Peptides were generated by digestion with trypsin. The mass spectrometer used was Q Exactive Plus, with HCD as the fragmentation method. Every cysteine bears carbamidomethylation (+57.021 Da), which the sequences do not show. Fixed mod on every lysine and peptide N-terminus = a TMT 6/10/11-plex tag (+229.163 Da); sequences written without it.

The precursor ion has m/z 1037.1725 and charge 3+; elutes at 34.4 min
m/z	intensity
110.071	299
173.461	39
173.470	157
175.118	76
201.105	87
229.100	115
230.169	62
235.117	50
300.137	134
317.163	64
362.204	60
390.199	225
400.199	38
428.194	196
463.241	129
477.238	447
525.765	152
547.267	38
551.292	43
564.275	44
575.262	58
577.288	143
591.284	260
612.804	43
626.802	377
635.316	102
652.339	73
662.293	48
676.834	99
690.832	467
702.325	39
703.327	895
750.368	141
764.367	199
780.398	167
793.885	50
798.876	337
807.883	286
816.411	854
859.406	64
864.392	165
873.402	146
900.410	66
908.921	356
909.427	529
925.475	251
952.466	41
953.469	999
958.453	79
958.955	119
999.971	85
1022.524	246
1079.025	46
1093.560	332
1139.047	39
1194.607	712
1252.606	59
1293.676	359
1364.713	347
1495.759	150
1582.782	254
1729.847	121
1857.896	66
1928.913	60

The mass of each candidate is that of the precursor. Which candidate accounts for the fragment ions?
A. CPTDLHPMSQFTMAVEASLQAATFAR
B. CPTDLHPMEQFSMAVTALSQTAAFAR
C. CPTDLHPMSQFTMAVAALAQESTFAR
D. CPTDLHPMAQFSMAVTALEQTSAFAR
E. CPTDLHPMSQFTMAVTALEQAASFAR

CPTDLHPMAQFSMAVTALEQTSAFAR, choice D.

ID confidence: very high, 99%
Fragment annotation: 110.071 [imm. H], 175.118 [y1], 201.105 [internal PM-CO], 229.100 [internal PM], 230.169 [whole tag], 235.117 [internal HP], 300.137 [internal PMA], 362.204 [a1], 390.199 [b1], 428.194 [internal PMAQ], 477.238 [b6(2+)], 525.765 [b7(2+)], 551.292 [y5], 564.275 [internal PTDLH], 575.262 [internal PMAQF], 591.284 [b8(2+)], 626.802 [b9(2+)], 635.316 [y6-NH3], 652.339 [y6], 662.293 [internal PMAQFS], 690.832 [b10(2+)], 703.327 [b4], 764.367 [b11(2+)], 780.398 [y7], 798.876 [b12-H2O(2+)], 807.883 [b12(2+)], 816.411 [b5], 864.392 [b13-H2O(2+)], 873.402 [b13(2+)], 900.410 [b14-NH3(2+)], 908.921 [b14(2+)], 909.427 [b14(2+) 13C], 925.475 [a6], 953.469 [b6], 958.453 [b15(2+)], 958.955 [b15(2+) 13C], 999.971 [b16-H2O(2+)], 1022.524 [y9], 1079.025 [y20(2+)], 1093.560 [y10], 1139.047 [y21-NH3(2+)], 1194.607 [y11], 1252.606 [b9], 1293.676 [y12], 1364.713 [y13], 1495.759 [y14], 1582.782 [y15], 1729.847 [y16], 1857.896 [y17]